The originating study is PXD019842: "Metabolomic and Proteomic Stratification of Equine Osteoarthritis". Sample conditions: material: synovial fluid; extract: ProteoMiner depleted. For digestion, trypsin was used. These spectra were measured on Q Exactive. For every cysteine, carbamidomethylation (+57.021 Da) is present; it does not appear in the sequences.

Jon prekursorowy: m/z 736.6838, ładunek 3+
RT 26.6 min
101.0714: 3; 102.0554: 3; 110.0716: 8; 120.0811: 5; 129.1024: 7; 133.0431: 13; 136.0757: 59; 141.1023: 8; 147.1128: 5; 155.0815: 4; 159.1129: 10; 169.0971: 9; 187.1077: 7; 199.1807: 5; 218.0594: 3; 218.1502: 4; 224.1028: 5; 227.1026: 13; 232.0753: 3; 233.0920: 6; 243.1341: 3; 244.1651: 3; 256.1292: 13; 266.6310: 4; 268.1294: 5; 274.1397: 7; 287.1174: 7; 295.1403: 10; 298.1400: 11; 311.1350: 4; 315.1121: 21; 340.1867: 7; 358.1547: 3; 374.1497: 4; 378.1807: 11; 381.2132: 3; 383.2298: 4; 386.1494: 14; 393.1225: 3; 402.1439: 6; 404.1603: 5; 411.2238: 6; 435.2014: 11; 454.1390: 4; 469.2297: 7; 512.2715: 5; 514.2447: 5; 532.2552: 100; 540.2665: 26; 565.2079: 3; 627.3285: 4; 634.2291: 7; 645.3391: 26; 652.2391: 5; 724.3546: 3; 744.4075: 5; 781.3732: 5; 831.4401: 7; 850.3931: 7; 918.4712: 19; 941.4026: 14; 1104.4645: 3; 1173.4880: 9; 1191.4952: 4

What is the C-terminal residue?
Lysine, K.

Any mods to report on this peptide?
No, nothing to report.

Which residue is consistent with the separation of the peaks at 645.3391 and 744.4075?
Peak-to-peak difference 99.0684; matches valine (V), residue mass 99.0684.

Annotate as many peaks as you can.
532.2552 y5, 136.0757 imm Y, 645.3391 y6, 540.2665 b5, 315.1121 int(PGC), 918.4712 y9, 386.1494 int(PGCA), 941.4026 b9, 227.1026 int(PE), 133.0431 imm C(cam), 256.1292 int(SVS-H2O), 298.1400 b3, 378.1807 y3, 435.2014 y4, 159.1129 int(SV-CO), 1173.4880 b11-H2O, 169.0971 b2, 141.1023 a2, 340.1867 int(PEL), 129.1024 y1-H2O, 274.1397 int(SVS), 187.1077 int(SV), 831.4401 y8, 469.2297 int(PELE), 411.2238 b4, 402.1439 int(PSGC), 512.2715 a5, 744.4075 y7, 652.2391 int(PSGCYS), 781.3732 b8, 147.1128 y1, 266.6310 y5++, 218.1502 y2, 155.0815 int(PG), 1191.4952 b11, 383.2298 a4, 102.0554 imm E, 724.3546 b7, 1104.4645 b10, 218.0594 int(GC), 243.1341 int(EL), 232.0753 int(CA), 565.2079 int(PSGCY)

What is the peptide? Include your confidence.
APELEPSGCYSVSSVLPGCAK
Confidence: very strong